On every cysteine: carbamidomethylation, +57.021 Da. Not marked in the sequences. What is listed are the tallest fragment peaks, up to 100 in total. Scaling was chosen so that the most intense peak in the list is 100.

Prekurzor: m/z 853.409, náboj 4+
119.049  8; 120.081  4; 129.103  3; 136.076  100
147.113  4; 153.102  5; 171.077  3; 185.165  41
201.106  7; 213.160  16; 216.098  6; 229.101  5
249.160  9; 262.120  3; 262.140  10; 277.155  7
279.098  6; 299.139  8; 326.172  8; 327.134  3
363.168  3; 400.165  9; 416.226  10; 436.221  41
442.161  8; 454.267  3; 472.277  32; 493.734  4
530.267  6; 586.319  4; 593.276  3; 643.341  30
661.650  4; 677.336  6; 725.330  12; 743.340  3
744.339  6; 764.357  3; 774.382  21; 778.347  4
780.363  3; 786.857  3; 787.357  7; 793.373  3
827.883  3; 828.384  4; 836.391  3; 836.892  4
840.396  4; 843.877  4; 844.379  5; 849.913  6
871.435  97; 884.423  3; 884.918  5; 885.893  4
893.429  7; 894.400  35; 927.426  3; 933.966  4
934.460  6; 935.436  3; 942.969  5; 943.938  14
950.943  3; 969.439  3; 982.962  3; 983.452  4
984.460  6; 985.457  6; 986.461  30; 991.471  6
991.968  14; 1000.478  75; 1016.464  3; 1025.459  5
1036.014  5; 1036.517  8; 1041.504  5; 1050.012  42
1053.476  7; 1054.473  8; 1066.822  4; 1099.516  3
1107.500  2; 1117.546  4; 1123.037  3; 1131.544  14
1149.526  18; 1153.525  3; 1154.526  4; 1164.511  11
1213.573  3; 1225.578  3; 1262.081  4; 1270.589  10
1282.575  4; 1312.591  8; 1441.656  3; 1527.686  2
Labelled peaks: 147.113 y1 | 262.140 y2 | 472.277 y4 | 586.319 y5 | 643.341 y6 | 774.382 y7 | 871.435 y8 | 436.221 y8(2+) | 986.461 y9 | 493.734 y9(2+) | 1149.526 y10 | 1312.591 y11 | 1066.822 y28(3+) | 213.160 b2 | 1099.516 b10 | 793.373 b14(2+) | 849.913 b15(2+) | 893.429 b16(2+) | 942.969 b17(2+) | 1000.478 b18(2+) | 1050.012 b19(2+) | 1131.544 b20(2+) | 1270.589 b22(2+) | 129.103 y1-H2O | 454.267 y4-H2O | 969.439 y9-NH3 | 884.423 b16-H2O(2+) | 884.918 b16-NH3(2+) | 933.966 b17-H2O(2+) | 991.471 b18-H2O(2+) | 991.968 b18-NH3(2+) | 1041.504 b19-NH3(2+) | 1123.037 b20-NH3(2+) | 1262.081 b22-NH3(2+) | 185.165 a2 | 201.106 int(PM-CO) | 216.098 int(TN) | 229.101 int(PM) | 262.120 int(NF) | 279.098 int(YD) | 299.139 int(YY-CO) | 326.172 int(PLD) | 327.134 int(YY) | 363.168 int(TNF) | 400.165 int(PMGN) | 442.161 int(YYD) | 120.081 imm(F) | 136.076 imm(Y) | 934.460 b17-H2O(2+) iso1
Best candidate: VITNFNSAHDTDRNLSVDVYYDPMGNPLDK
Probability: 0.99
Chemical formula: C148H224N40O51S | Explained intensity: 73% | Bond coverage: 17 of 29 | Protein: Protein-glutamine gamma-glutamyltransferase E (TGM3, Q08188) | Protein positions: 293-322 | Observed mass: 3409.607 Da | Order taken from the database: V1-I2, T3-D10, T11-N14, P27-L28

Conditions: Taxon: Homo sapiens. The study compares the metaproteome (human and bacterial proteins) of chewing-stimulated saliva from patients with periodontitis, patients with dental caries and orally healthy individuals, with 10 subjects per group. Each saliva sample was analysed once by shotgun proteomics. Sample details: material: stimulated saliva; extract: LysC and trypsin digest; method: nano-LC C18 reversed phase, Q Exactive HF, top12 DDA HCD. The proteins had been digested by trypsin. Ions fragmented via HCD.